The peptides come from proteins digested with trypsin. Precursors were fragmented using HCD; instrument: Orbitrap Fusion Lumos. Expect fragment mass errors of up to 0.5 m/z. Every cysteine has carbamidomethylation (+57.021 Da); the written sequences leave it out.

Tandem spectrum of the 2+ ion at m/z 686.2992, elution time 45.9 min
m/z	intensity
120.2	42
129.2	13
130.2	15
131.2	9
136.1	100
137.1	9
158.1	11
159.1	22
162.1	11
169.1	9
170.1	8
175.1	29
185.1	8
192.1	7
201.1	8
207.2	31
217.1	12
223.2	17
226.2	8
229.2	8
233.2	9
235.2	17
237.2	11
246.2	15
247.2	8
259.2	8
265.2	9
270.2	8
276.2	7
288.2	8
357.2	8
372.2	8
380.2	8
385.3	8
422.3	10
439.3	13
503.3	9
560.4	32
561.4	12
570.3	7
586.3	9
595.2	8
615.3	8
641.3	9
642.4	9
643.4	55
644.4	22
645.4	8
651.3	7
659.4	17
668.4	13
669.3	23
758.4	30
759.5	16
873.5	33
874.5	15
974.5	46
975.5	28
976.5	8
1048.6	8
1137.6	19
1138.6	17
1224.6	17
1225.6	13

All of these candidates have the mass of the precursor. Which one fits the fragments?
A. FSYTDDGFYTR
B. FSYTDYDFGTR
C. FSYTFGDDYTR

Answer: A (FSYTDDGFYTR).

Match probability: 99%
Assigned peaks:
mz,ion
136.1,imm Y
643.4,y_5
974.5,y_8
873.5,y_7
560.4,y_9-H2O²⁺
207.2,a_2
758.4,y_6
175.1,y_1
975.5,y_8 iso1
644.4,y_5 iso1
1137.6,y_9
1224.6,y_10
1138.6,y_9 iso1
235.2,b_2
759.5,y_6 iso1
874.5,y_7 iso1
439.3,y_3
1225.6,y_10 iso1
217.1,b_2-H2O
158.1,y_1-NH3
422.3,y_3-NH3
586.3,y_4
380.2,b_3-H2O
259.2,y_2-NH3
276.2,y_2